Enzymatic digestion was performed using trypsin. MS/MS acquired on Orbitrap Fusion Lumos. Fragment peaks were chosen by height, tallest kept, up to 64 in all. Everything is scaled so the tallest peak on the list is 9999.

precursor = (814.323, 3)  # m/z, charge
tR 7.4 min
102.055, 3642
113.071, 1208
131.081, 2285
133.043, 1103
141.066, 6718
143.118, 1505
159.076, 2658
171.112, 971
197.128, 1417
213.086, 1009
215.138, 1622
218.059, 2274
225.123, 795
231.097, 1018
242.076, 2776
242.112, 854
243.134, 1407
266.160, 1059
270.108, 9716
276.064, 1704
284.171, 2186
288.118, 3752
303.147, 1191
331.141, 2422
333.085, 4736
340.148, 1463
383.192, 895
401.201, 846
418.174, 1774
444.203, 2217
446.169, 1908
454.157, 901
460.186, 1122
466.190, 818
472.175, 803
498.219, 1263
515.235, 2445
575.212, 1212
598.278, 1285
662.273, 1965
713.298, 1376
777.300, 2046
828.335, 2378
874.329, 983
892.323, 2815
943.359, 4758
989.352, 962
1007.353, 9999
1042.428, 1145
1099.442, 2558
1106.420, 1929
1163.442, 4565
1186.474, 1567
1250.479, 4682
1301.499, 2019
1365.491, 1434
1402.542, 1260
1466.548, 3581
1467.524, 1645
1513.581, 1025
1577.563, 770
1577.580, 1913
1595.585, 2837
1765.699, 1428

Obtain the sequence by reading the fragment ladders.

Precursor: m/z 814.323; charge: 3+; neutral mass: 2439.947 Da.

y ladder as read from the C-terminus, with water plus a proton (19.018) as the base:
y2 284.171: +265.153 = possibly H + K (order not shown)
y3 444.203: +160.032 = C(+57.02)
y4 515.235: +71.032 = A
y5 662.273: +147.038 = M(+15.99)
y6 777.300: +115.027 = D
y7 892.323: +115.023 = D
y8 1007.353: +115.030 = D
y9 1106.420: +99.067 = V
y10 1163.442: +57.022 = G
y11 1250.479: +87.037 = S
y12 1365.491: +115.012 = D
y13 1466.548: +101.057 = T
y14 1595.585: +129.037 = E
y16 1765.699: +170.114 = possibly A + V, or G + L/I (order not shown)
Whole peptide (MH+) minus the last y ion: 675.26 = a gap (residues unknown)

b ions, from the N-terminus, starting at a proton (1.007):
b2 159.076: +158.069 = possibly A + S, or G + T (order not shown)
b3 288.118: +129.042 = E
b4 401.201: +113.083 = L/I

Joining the ladders at b 401.201 and y 1765.699: 275.06 = possibly C(+57.02) + D (order not shown)

Reading, N- to C-terminus: (158.069 Da)EL(275.06 Da)(170.114 Da)ETDSGVDDDM[+15.9949]AC[+57.0215](265.153 Da) (unresolved stretches are given as masses). Each L may be isoleucine.

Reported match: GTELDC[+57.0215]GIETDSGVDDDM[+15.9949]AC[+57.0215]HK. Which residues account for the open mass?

GT accounts for the 158.069 gap (calc. 158.069).
DC[+57.0215] accounts for the 275.06 gap (calc. 275.058).
GI accounts for the 170.114 gap (calc. 170.106).
HK accounts for the 265.153 gap (calc. 265.154).
Peptide mass: 2439.946 Da (calculated).

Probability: 99%
Peak labels: y_2+ at 284.171, y_3+ at 444.203, y_4+ at 515.235, y_5+ at 662.273, y_6+ at 777.300, y_7+ at 892.323, y_8+ at 1007.353, y_9+ at 1106.420, y_10+ at 1163.442, y_11+ at 1250.479, y_12+ at 1365.491, y_13+ at 1466.548, y_14+ at 1595.585, y_16+ at 1765.699, b_2+ at 159.076, b_3+ at 288.118, b_4+ at 401.201, y_2-H2O+ at 266.160, y_5-CH4SO+ at 598.278, y_6-CH4SO+ at 713.298, y_8-CH4SO+ at 943.359, y_8-H2O+ at 989.352, y_9-CH4SO+ at 1042.428, y_10-CH4SO+ at 1099.442, y_11-CH4SO+ at 1186.474, y_12-CH4SO+ at 1301.499, y_13-CH4SO+ at 1402.542, y_14-H2O+ at 1577.580, b_2-H2O+ at 141.066, b_3-H2O+ at 270.108, b_4-H2O+ at 383.192, b_5-H2O+ at 498.219, a_2+ at 131.081, int(GI-CO) at 143.118, int(GI) at 171.112, int(TE-H2O) at 213.086, int(EL-CO) at 215.138, int(C[+57.0215]G) at 218.059, int(EL-H2O) at 225.123, int(TE) at 231.097, int(EL) at 243.134, int(DC[+57.0215]) at 276.064, int(C[+57.0215]GI) at 331.141, int(DC[+57.0215]G) at 333.085, int(LDC[+57.0215]G) at 446.169, int(C[+57.0215]GIE) at 460.186, Imm-E at 102.055, Imm-C(cam) at 133.043